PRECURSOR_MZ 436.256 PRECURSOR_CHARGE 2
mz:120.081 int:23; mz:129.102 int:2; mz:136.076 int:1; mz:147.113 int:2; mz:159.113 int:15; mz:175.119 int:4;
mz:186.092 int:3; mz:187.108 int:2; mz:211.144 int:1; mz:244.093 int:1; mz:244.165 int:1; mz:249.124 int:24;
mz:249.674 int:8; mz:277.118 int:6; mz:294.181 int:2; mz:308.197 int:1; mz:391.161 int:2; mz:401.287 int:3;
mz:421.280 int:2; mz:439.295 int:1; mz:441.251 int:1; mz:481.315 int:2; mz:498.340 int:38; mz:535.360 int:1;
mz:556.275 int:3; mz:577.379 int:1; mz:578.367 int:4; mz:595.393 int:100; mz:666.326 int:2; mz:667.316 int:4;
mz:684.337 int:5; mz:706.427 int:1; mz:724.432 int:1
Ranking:
- FEPPLIR - firm, 99%
Modifications: none; Molecular formula: C42H66N10O10; Theoretical neutral mass: 870.4963 Da; Intensity explained: 81%; Backbone bonds with an ion: 5 of 6; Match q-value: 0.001
Assignments: {"120.081": "imm F", "175.119": "y_1", "211.144": "PL internal", "249.124": "a_2", "249.674": "y_4++", "277.118": "b_2", "308.197": "PPL internal", "401.287": "y_3", "421.280": "PPLI internal", "481.315": "y_4-NH3", "498.340": "y_4", "578.367": "y_5-NH3", "595.393": "y_5", "706.427": "y_6-H2O", "724.432": "y_6"}

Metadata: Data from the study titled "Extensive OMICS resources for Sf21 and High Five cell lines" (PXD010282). The study covers Spodoptera frugiperda and Trichoplusia ni. Experimental condition: strain: High Five; material: cells; extract: tryptic peptides, high pH reversed-phase prefractionated; method: MaxQuant Andromeda peak list, HCD FTMS. Protein cleavage by trypsin. The software merged each recognised isotope cluster into one peak at charge 1.